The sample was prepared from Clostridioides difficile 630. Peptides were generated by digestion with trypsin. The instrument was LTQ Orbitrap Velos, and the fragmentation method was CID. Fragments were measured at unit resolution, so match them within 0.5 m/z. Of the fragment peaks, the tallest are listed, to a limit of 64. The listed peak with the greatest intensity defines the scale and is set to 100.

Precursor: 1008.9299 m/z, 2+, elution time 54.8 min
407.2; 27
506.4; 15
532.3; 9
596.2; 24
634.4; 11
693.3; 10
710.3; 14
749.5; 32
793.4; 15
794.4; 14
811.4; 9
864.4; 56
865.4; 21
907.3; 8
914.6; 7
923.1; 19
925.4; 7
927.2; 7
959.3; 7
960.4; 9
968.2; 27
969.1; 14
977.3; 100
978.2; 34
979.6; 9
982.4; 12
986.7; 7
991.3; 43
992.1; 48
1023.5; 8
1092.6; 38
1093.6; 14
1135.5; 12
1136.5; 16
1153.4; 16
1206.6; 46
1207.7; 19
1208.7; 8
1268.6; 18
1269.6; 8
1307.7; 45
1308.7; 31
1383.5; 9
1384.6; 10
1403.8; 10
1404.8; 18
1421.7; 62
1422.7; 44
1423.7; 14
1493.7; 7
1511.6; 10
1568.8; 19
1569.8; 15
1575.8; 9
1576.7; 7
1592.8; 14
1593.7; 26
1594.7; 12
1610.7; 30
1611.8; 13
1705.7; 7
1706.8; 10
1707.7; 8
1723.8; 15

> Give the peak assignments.
m/z 1421.7: y12
m/z 864.4: y7
m/z 1206.6: y10
m/z 1307.7: y11
m/z 1422.7: y12 iso1
m/z 1092.6: y9
m/z 749.5: y6
m/z 1308.7: y11 iso1
m/z 1610.7: b14
m/z 407.2: y3
m/z 1593.7: b14-NH3
m/z 596.2: b5
m/z 865.4: y7 iso1
m/z 923.1: y15(2+)
m/z 1207.7: y10 iso1
m/z 1568.8: y13
m/z 1404.8: y12-NH3
m/z 1268.6: b11
m/z 1136.5: b10-NH3
m/z 1153.4: b10
m/z 1723.8: b15
m/z 1569.8: y13 iso1
m/z 793.4: b7-H2O
m/z 506.4: y4
m/z 1093.6: y9 iso1
m/z 710.3: b6
m/z 1611.8: b14 iso1
m/z 1594.7: b14-NH3 iso1
m/z 1135.5: b10-H2O
m/z 634.4: y5
m/z 1511.6: b13
m/z 1706.8: b15-NH3
m/z 693.3: b6-NH3
m/z 1383.5: b12
m/z 811.4: b7
m/z 1269.6: b11 iso1
m/z 907.3: b8-H2O
m/z 1707.7: b15-NH3 iso1
m/z 1023.5: b9-NH3
m/z 925.4: b8
m/z 1493.7: b13-H2O
m/z 1705.7: b15-H2O

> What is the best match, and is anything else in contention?
1. GDM(ox)EFNTNDLDDQVLM(ox)K - high, 99%